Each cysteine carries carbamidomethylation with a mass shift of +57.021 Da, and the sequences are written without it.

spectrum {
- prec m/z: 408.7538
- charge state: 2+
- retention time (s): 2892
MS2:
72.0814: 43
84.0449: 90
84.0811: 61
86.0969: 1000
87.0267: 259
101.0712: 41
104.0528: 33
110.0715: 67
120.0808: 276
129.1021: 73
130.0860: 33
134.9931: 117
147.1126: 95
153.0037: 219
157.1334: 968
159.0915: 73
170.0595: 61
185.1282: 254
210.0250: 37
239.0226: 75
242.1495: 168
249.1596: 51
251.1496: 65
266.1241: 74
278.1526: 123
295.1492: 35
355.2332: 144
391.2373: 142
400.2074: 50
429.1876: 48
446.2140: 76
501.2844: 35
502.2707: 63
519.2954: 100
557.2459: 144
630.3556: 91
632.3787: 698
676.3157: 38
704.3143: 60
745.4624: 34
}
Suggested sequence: AILQIMK - 99%
Modified residues: none | Theoretical neutral mass: 815.4939 Da | Mass error: -1.0 ppm | Share of listed intensity explained: 68% | Cleavages seen: 6 of 6 | Measured neutral mass: 815.493 Da | Cleavage: one end was not made by the enzyme
Marked peaks: 86.0969 -> immonium L/I | 157.1334 -> a2 | 632.3787 -> y5 | 185.1282 -> b2 | 242.1495 -> int(LQ) | 355.2332 -> int(ILQ) | 391.2373 -> y3 | 278.1526 -> y2 | 519.2954 -> y4 | 147.1126 -> y1 | 84.0449 -> immonium Q-NH3 | 129.1021 -> y1-H2O | 502.2707 -> y4-NH3 | 84.0811 -> immonium K-NH3 | 101.0712 -> immonium Q | 501.2844 -> y4-H2O | 745.4624 -> y6 | 130.0860 -> y1-NH3 | 104.0528 -> immonium M

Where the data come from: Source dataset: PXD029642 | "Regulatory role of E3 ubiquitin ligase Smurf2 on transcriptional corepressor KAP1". Species of origin: Homo sapiens. Experimental condition: strain: HEK293T; material: cells; genotype: FLAG-KAP1 overexpression. Proteins were proteolysed with trypsin. The mass spectrometer used was Q Exactive, with HCD as the fragmentation method.